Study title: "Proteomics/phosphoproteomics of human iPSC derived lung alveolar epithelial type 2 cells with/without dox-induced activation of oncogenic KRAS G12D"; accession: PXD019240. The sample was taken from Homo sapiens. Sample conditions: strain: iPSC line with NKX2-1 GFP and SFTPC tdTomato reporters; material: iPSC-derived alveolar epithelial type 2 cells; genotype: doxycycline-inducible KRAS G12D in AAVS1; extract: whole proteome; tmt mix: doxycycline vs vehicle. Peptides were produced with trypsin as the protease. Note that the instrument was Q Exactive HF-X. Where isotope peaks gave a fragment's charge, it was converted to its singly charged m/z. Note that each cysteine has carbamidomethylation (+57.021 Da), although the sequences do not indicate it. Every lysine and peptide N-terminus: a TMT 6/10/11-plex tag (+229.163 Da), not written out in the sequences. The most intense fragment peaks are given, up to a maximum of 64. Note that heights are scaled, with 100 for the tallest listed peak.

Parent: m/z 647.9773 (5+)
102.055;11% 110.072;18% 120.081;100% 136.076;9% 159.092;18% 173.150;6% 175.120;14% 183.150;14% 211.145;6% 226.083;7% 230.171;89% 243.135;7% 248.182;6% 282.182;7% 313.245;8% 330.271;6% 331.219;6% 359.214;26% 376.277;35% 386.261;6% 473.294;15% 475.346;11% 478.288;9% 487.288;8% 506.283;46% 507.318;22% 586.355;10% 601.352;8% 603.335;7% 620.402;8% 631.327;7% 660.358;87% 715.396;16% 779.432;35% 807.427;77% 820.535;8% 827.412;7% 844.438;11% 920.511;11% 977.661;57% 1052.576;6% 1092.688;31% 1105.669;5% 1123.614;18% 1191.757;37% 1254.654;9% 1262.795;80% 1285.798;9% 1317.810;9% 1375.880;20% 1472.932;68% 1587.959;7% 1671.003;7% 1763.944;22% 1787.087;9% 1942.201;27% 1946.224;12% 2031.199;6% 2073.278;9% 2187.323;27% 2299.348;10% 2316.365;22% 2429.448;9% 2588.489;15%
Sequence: EFPGFLENQKDPLAVDKIMK (0.99)
Chemical formula: C138[13C]16H247N29[15N]4O39S | Bonds covered: 18 of 19 | Protein: Protein S100-A10 (S100A10, P60903) | Position in protein: 38-57
Labelled peaks: 376.277 is y(1) | 507.318 is y(2) | 620.402 is y(3) | 977.661 is y(4) | 1092.688 is y(5) | 1191.757 is y(6) | 1262.795 is y(7) | 1375.880 is y(8) | 1472.932 is y(9) | 1587.959 is y(10) | 2073.278 is y(12) | 2187.323 is y(13) | 2316.365 is y(14) | 2429.448 is y(15) | 359.214 is b(1) | 506.283 is b(2) | 603.335 is b(3) | 660.358 is b(4) | 807.427 is b(5) | 920.511 is b(6) | 1763.944 is b(11) | 2299.348 is y(14)-NH3 | 331.219 is a(1) | 478.288 is a(2) | 779.432 is a(5) | 183.150 is internal PL-CO | 211.145 is internal PL | 243.135 is internal LE | 282.182 is internal PLA | 473.294 is internal KD | 601.352 is internal QKD | 715.396 is internal NQKD | 102.055 is imm. E | 120.081 is imm. F | 230.171 is cleaved tag